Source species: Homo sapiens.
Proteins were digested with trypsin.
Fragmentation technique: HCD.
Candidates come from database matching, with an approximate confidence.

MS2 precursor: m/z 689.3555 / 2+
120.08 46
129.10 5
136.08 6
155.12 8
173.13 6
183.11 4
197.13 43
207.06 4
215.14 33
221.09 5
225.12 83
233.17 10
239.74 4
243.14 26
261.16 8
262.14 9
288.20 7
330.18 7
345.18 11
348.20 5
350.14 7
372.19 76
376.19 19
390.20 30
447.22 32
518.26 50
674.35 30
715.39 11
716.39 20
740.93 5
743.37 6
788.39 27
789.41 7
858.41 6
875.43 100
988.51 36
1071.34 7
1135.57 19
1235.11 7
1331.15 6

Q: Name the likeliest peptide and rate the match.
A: [Acetyl]-SLFLSNGVAANDK
Confidence in the match: 99%
Other candidates: none

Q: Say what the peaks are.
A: 120.08 imm. F, 129.10 y1-H2O, 215.14 a2, 225.12 b2-H2O, 233.17 int LF-CO, 243.14 b2, 261.16 int LF, 262.14 y2, 372.19 b3-H2O, 376.19 y3, 390.20 b3, 447.22 y4, 518.26 y5, 674.35 y7, 743.37 b7-H2O, 788.39 y8, 875.43 y9, 988.51 y10, 1135.57 y11